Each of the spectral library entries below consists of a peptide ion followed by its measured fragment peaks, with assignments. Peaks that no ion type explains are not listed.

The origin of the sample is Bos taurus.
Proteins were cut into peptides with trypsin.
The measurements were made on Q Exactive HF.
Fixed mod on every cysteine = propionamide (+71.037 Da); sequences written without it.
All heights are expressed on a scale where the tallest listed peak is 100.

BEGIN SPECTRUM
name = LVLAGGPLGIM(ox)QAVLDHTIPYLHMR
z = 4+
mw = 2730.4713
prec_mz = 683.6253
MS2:
211.144 4.6 [int(PL)] / 212.103 17.4 [int(GGP)] / 213.160 63.2 [b2+] / 242.150 4.4 [int(LAG)]
268.166 5.3 [int(GPL)] / 276.102 5.3 [int(M(ox)Q)] / 284.197 5.1 [int(VLA)] / 299.172 5.6 [int(QAV)]
306.159 3.9 [y2+] / 325.186 6.6 [int(GGPL)] / 326.244 18.7 [b3+] / 397.281 4.1 [b4+]
408.713 9.7 [y6++] / 443.218 9.5 [y3+] / 511.328 4.4 [b6+] / 556.302 8.5 [y4+]
575.299 4.4 [y9-H2O++] / 584.311 6.3 [y9++] / 698.364 6.1 [y11++] / 741.060 12.4 [y19+++]
741.393 19.0 [y19+++ 13C] / 747.898 9.6 [y12++] / 760.065 4.2 [y20+++] / 778.484 7.1 [b9+]
783.414 11.6 [y13++] / 816.418 100.0 [y6+] / 838.442 5.6 [y14-H2O++] / 838.934 11.8 [y14-NH3++]
847.444 8.8 [y14++] / 888.961 14.6 [y15-CH4SO++] / 912.447 5.8 [y15-NH3++] / 920.964 23.1 [y15++]
929.503 16.3 [y7+] / 945.509 5.3 [y16-CH4SO++] / 974.019 16.5 [y17-CH4SO++] / 977.508 8.4 [y16++]
997.010 4.9 [y17-H2O++] / 1006.017 39.5 [y17++] / 1030.552 18.6 [y8+] / 1062.558 7.0 [y18++]
1111.083 3.8 [y19++] / 1167.612 14.2 [y9+] / 1168.612 15.0 [y9+ 13C] / 1282.641 9.0 [y10+]
1395.721 8.6 [y11+]
END SPECTRUM
How sure: 99%

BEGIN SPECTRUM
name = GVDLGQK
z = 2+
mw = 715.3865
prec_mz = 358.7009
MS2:
72.081 56.7 [imm(V)] / 84.045 6.3 [imm(Q-NH3)] / 84.081 14.7 [imm(K-NH3)] / 86.097 48.2 [imm(L/I)]
88.040 4.3 [imm(D)] / 101.071 5.5 [imm(Q)] / 129.102 100.0 [a2+] / 130.086 5.0 [y1-NH3+]
147.113 11.6 [y1+] / 157.097 16.8 [b2+] / 201.123 9.7 [int(DL-CO)] / 229.117 5.3 [int(DL)]
272.124 5.4 [b3+] / 275.168 3.3 [y2+] / 332.194 11.3 [y3+] / 445.278 6.9 [y4+]
560.304 25.8 [y5+]
END SPECTRUM
How sure: 98%

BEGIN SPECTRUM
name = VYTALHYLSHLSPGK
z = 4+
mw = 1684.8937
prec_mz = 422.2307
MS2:
129.102 25.5 [y1-H2O+] / 130.085 10.0 [y1-NH3+] / 136.075 100.0 [imm(Y)] / 145.097 14.9 [int(TA-CO)]
147.112 8.3 [y1+] / 173.091 16.0 [int(TA)] / 204.133 9.2 [y2+] / 223.153 8.8 [int(LH-CO)]
235.143 28.9 [a2+] / 251.150 21.3 [int(LH)] / 301.186 24.9 [y3+] / 380.204 8.2 [y10+++]
388.216 13.9 [y4+] / 475.258 8.5 [y13+++] / 569.802 18.5 [y10++] / 626.343 7.9 [y11++]
725.398 7.9 [y7+] / 761.382 9.6 [b14-H2O++] / 1001.542 9.4 [y9+]
END SPECTRUM
How sure: 99%

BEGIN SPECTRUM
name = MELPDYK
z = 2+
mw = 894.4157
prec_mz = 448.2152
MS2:
70.066 16.7 [imm(P)] / 84.045 4.7 [imm(E-H2O)] / 84.081 8.7 [imm(K-NH3)] / 86.097 38.9 [imm(L/I)]
102.055 6.9 [imm(E)] / 104.053 100.0 [imm(M)] / 129.102 21.1 [y1-H2O+] / 130.087 5.4 [y1-NH3+]
136.075 5.9 [imm(Y)] / 147.113 18.7 [y1+] / 183.149 4.2 [int(LP-CO)] / 185.092 2.5 [int(PD-CO)]
211.143 3.6 [int(LP)] / 213.087 20.5 [int(PD)] / 215.139 3.7 [int(EL-CO)] / 233.095 56.8 [a2+]
243.080 1.8 [b2-H2O+] / 243.135 4.1 [int(EL)] / 261.090 76.2 [b2+] / 261.632 2.4 [y4++]
292.165 6.0 [y2-H2O+] / 310.176 63.4 [y2+] / 326.170 11.7 [int(LPD)] / 374.174 5.3 [b3+]
376.149 8.7 [int(PDY)] / 425.203 8.7 [y3+] / 489.235 1.9 [int(LPDY)] / 504.245 3.5 [y4-H2O+]
522.254 44.5 [y4+] / 617.329 3.6 [y5-H2O+] / 635.338 24.0 [y5+] / 746.372 3.5 [y6-H2O+]
764.379 7.7 [y6+]
END SPECTRUM
How sure: 99%

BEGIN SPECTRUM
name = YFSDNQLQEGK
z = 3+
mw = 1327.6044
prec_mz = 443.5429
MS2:
101.071 22.5 [imm(Q)] / 102.055 24.7 [imm(E)] / 120.081 36.0 [imm(F)] / 129.102 100.0 [y1-H2O+]
130.086 13.3 [y1-NH3+] / 136.076 82.8 [imm(Y)] / 147.113 35.4 [y1+] / 186.125 16.1 [y2-H2O+]
204.134 43.2 [y2+] / 242.149 12.7 [int(QL)] / 283.144 67.7 [a2+] / 311.138 23.2 [b2+]
315.165 38.5 [y3-H2O+] / 333.179 14.9 [y3+] / 398.170 20.2 [b3+] / 461.235 32.9 [y4+]
574.321 26.0 [y5+]
END SPECTRUM
How sure: 99%

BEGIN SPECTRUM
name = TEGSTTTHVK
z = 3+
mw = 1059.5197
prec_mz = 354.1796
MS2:
74.061 100.0 [y1++] / 84.045 52.4 [imm(E-H2O)] / 84.081 34.9 [imm(K-NH3)] / 102.055 40.5 [imm(E)]
110.071 15.5 [imm(H)] / 129.102 39.9 [y1-H2O+] / 130.086 23.8 [y1-NH3+] / 147.113 31.9 [y1+]
203.102 71.4 [a2+] / 213.086 7.3 [b2-H2O+] / 231.098 24.0 [b2+] / 246.181 17.1 [y2+]
334.689 9.0 [y6-H2O++] / 338.182 8.4 [int(THV)] / 343.696 11.2 [y6++] / 383.240 11.6 [y3+]
484.286 17.3 [y4+] / 585.337 31.7 [y5+] / 686.377 14.6 [y6+]
END SPECTRUM
How sure: 99%